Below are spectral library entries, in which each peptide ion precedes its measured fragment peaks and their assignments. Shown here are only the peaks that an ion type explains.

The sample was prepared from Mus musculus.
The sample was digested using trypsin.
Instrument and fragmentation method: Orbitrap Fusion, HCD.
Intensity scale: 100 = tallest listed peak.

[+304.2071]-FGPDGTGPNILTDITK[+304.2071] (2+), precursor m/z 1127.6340
269.125 16 int. GPN
305.216 46 whole tag
424.288 36 a1
451.322 91 y1
452.285 69 b1
509.305 30 b2
552.370 41 y2
665.456 41 y3
721.388 100 b4
778.409 20 b5
879.455 31 b6
881.530 38 y5
936.475 29 b7
994.614 32 y6
1147.571 22 b9
Confidence: secure, 99%

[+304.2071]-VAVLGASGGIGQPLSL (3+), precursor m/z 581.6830
101.071 6 immonium Q
114.091 3 y1-H2O
143.118 7 int. AV-CO
145.061 3 int. SG
171.113 8 int. AV
183.149 32 int. PL-CO
186.087 6 int. GQ
198.088 6 int. GAS-H2O
201.124 9 y2-H2O
202.084 3 int. SGG
211.144 19 int. PL
216.098 3 int. GAS
219.134 26 y2
228.135 5 int. GGI
280.166 4 int. PLS-H2O
298.177 13 int. PLS
299.171 3 int. IGQ
305.214 4 whole tag
404.284 17 b1
411.262 4 y4-H2O
429.272 19 y4
475.322 46 b2
546.395 7 a3
574.390 100 b3
687.475 30 b4
744.496 44 b5
815.533 17 b6
902.565 4 b7
941.580 4 b8-H2O
1016.608 24 b9
1314.771 3 b12
Confidence: secure, 99%

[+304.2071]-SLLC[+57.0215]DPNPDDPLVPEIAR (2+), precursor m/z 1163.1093
102.055 1 immonium E
175.119 5 y1
227.103 4 int. PE
305.215 5 whole tag
392.247 9 b1
505.334 10 b2
568.309 4 y5-NH3
585.337 20 y5
590.423 4 a3
618.416 9 b3
778.447 4 b4
893.475 28 b5
894.542 100 y8
1009.569 10 y9
1104.566 4 b7
1431.682 9 b10
1432.749 27 y13
Confidence: secure, 99%